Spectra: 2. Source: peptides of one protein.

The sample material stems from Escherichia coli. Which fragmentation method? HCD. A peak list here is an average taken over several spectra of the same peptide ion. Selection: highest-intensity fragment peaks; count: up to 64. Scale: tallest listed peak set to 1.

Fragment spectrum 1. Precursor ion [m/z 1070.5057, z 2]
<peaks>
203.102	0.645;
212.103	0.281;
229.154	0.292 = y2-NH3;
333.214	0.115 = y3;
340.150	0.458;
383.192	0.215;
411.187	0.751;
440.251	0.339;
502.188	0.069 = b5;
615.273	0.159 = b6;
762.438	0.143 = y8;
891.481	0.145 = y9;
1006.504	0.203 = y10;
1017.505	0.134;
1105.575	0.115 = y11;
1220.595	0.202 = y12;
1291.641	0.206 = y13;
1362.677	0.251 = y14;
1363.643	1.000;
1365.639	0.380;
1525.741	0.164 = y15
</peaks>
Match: DTNGNLYAADVN[Deamidated]ETTGAVSVK - 0.99

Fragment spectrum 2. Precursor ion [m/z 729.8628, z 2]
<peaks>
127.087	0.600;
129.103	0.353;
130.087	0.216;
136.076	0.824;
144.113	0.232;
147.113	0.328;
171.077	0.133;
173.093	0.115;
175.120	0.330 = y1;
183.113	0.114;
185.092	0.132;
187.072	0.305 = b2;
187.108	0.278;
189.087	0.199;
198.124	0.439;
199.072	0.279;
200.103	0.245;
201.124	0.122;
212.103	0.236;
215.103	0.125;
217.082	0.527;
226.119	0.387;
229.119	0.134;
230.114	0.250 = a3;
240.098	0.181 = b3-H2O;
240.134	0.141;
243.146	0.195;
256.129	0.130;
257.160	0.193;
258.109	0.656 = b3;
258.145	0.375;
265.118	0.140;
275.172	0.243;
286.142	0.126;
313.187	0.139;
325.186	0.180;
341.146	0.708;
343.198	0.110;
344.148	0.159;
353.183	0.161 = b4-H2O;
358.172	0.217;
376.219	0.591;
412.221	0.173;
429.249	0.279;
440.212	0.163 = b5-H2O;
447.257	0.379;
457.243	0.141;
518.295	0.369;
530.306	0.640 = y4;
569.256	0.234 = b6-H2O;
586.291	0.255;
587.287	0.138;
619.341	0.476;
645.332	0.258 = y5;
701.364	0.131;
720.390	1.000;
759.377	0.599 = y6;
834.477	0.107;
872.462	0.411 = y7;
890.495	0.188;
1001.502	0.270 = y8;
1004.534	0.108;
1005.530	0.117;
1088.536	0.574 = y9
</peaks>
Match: EGALSEINN[Deamidated]NLQR - 0.95

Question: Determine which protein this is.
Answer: Flagellin (fliC, P04949).

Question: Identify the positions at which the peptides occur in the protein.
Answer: EGALSEINNNLQR (79-91), DTNGNLYAADVNETTGAVSVK (322-342).

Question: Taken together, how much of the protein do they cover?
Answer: 7% (34 of 498 residues).